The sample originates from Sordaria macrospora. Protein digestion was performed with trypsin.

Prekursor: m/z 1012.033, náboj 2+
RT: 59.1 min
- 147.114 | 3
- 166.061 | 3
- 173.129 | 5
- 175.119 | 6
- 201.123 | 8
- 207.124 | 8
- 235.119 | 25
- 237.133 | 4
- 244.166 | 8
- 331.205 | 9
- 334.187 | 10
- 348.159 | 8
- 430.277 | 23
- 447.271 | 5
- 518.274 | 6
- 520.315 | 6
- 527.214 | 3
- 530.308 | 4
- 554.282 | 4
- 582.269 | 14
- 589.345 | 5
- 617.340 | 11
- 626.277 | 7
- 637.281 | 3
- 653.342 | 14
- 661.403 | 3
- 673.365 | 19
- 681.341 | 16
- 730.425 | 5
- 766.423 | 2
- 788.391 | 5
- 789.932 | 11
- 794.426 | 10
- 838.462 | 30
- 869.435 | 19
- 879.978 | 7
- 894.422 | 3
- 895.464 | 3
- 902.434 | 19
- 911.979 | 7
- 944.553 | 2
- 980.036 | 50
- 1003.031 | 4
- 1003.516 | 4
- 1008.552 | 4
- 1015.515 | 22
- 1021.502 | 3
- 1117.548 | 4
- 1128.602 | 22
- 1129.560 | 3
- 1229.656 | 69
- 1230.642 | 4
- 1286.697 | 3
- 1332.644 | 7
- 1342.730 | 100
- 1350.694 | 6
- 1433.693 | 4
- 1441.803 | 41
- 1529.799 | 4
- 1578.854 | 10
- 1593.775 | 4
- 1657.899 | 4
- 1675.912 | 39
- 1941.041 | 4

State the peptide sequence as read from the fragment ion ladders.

With m/z 1012.033 and charge 2+, the precursor has a neutral mass of 2022.051 Da.

y series, reading in from the C-terminus, initial value water plus a proton (19.018):
y1 175.119: +156.101 = R
y 331.205: +156.086 = a gap consistent with R, or G + V
y 430.277: +99.072 = V
y 673.365: +243.088 = a gap consistent with D + Q, or E + N, or G + W
y 788.391: +115.026 = D
y 902.434: +114.043 = N
y 1015.515: +113.081 = L/I
y 1128.602: +113.087 = L/I
y 1229.656: +101.054 = T
y 1342.730: +113.074 = L/I
y 1441.803: +99.073 = V
y 1578.854: +137.051 = H
y 1675.912: +97.058 = P
Step from the last y ion to MH+: 347.15 = unidentified residues

Start at 1.007 (a proton) and follow the b series from the N-terminus:
b2 201.123: +200.116 = a gap consistent with L/I + S, or T + V
b3 348.159: +147.036 = M(+15.99)
b5 582.269: +234.110 = a gap consistent with A + Y, or F + S, or H + P
b6 681.341: +99.072 = V
b7 794.426: +113.085 = L/I
b8 895.464: +101.038 = T
b9 1008.552: +113.088 = L/I
b 1350.694: +342.142 = unidentified residues
b 1593.775: +243.081 = a gap consistent with D + Q, or E + N, or G + W

Partial sequence: {200.116}M(+15.99)PHVLTLLND{243.081}V{156.086}R. L stands for leucine or isoleucine, which have the same mass.

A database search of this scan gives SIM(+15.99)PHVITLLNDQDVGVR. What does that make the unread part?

200.116: SI, 200.116 by calculation
243.081: QD, 243.086 by calculation
156.086: GV, 156.090 by calculation
The peptide's calculated mass is 2022.057 Da.

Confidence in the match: very strong
Ions assigned:
ion	m/z
y1	175.119
y3	331.205
y4	430.277
y6	673.365
y7	788.391
y8	902.434
y9	1015.515
y10	1128.602
y11	1229.656
y12	1342.730
y13	1441.803
y14	1578.854
y14(2+)	789.932
y15	1675.912
y15(2+)	838.462
y16(2+)	911.979
b2	201.123
b3	348.159
b5	582.269
b6	681.341
b7	794.426
b8	895.464
b9	1008.552
b12	1350.694
b14	1593.775
y15-18	1657.899
y16-64(2+)	879.978
b5-64	518.274
b6-64	617.340
b7-64	730.425
b9-64	944.553
b14-64	1529.799
a2	173.129
a6	653.342
a7	766.423
p-64(2+)	980.036
p-18(2+)	1003.031
p-17(2+)	1003.516
int(PH-28)	207.124
int(PH)	235.119
int(HV)	237.133
int(PHV)	334.187
int(PHVI)	447.271
int(PHVITL)	661.403